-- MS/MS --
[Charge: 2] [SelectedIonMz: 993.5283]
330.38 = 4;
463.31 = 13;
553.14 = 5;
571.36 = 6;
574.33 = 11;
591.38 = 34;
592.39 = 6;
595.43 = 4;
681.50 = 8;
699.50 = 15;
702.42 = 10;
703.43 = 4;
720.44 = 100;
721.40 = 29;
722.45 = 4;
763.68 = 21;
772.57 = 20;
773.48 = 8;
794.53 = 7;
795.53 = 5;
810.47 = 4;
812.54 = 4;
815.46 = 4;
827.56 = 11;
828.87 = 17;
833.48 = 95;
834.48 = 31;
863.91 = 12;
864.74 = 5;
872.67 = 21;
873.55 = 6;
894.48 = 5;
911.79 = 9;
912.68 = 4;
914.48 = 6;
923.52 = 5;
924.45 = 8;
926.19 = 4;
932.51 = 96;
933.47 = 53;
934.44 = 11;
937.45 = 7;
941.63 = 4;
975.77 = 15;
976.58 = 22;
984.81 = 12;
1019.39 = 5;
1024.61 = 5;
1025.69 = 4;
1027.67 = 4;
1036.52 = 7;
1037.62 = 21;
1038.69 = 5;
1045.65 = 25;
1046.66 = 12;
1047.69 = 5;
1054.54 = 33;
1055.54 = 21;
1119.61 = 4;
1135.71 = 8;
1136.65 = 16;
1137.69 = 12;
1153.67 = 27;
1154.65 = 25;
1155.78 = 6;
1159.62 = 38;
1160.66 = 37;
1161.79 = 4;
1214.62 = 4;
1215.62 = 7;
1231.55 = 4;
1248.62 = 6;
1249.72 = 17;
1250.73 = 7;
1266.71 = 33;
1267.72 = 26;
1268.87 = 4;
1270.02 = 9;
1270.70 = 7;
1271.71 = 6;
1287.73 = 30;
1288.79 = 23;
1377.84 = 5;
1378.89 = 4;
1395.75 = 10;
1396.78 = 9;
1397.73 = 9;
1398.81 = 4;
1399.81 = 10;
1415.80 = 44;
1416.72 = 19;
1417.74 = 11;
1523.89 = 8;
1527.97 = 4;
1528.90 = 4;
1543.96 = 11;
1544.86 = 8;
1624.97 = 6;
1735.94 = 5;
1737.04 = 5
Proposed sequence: LESLQQQNIVIEQTQSK
Conf.: very high
Modifications: none | Calculated monoisotopic mass: 1985.0429 Da | Precursor error: -0.4 ppm | Explained intensity: 79% | Backbone bonds with an ion: 12 of 16 | Precursor neutral mass: 1985.042 Da | Residues whose order the peaks leave open: L1-E2, S3-L4, Q15-K17
Peaks accounted for:
720.44,y6
932.51,y8
833.48,y7
933.47,y8 isotope
1415.80,y12
1159.62,y10
591.38,y5
1266.71,b11
1054.54,b9
834.48,y7 isotope
1287.73,y11
721.40,y6 isotope
1153.67,b10
1267.72,b11 isotope
1045.65,y9
1154.65,b10 isotope
1288.79,y11 isotope
1055.54,b9 isotope
872.67,y15++
1037.62,b9-NH3
763.68,y13-H2O++
772.57,y13++
1416.72,y12 isotope
1249.72,b11-NH3
1136.65,b10-NH3
699.50,b6
463.31,y4
1137.69,b10-NH3 isotope
984.81,p-H2O++
1046.66,y9 isotope
1543.96,y13
574.33,y5-NH3
827.56,b7
1395.75,b12
702.42,y6-H2O
1396.78,b12 isotope
1135.71,b10-H2O
1544.86,y13 isotope
1523.89,b13
681.50,b6-H2O
924.45,b8-NH3
1250.73,b11-NH3 isotope
1036.52,b9-H2O
1270.70,y11-NH3
1624.97,b14
1271.71,y11-NH3 isotope
592.39,y5 isotope
571.36,b5
914.48,y8-H2O
1038.69,b9-NH3 isotope
1735.94,b15-NH3
1737.04,b15-NH3 isotope
1377.84,b12-H2O
923.52,b8-H2O
810.47,b7-NH3
941.63,b8
1027.67,y9-H2O
815.46,y7-H2O

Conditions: Species in the dataset: Bathymodiolus thermophilus and Bathymodiolus azoricus. Conditions of this sample: material: gill tissue. enzyme=trypsin. Low-resolution MS/MS; allow 0.5 m/z on fragment masses.